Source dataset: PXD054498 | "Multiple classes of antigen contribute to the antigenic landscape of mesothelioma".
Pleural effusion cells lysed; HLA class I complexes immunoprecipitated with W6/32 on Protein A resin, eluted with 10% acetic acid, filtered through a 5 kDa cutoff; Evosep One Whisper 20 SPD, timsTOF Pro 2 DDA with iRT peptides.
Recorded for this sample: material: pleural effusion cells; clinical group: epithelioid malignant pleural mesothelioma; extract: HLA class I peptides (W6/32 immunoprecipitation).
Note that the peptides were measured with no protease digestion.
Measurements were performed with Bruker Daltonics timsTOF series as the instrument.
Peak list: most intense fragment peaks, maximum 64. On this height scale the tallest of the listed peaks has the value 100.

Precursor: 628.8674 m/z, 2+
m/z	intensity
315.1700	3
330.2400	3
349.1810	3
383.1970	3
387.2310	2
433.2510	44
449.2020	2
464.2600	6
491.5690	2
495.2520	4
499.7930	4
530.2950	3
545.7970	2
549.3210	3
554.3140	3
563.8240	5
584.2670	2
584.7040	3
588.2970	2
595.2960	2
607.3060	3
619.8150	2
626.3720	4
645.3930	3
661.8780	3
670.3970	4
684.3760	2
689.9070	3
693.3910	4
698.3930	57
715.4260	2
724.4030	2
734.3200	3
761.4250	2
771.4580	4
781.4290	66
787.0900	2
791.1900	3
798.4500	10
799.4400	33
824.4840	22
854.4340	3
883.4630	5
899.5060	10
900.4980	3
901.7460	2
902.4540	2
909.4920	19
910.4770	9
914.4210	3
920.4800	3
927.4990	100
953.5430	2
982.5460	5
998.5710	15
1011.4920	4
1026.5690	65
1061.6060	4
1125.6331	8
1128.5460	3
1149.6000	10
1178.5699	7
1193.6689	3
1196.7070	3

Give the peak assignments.
m/z 330.2400: y3
m/z 824.4840: y8
m/z 433.2510: b3
m/z 698.3930: b6
m/z 799.4400: b7
m/z 927.4990: b8
m/z 464.2600: b8²⁺
m/z 1026.5690: b9
m/z 1125.6331: b10
m/z 781.4290: b7-H2O
m/z 909.4920: b8-H2O
m/z 910.4770: b8-NH3
m/z 554.3140: b10-H2O²⁺
m/z 670.3970: a6
m/z 899.5060: a8
m/z 998.5710: a9
m/z 495.2520: internal-PPATQ
m/z 900.4980: a8 13C

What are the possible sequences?
RYLPPATQVVL [99%]

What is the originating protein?
Eukaryotic initiation factor 4A-III (EIF4A3, P38919), residues 206 to 216.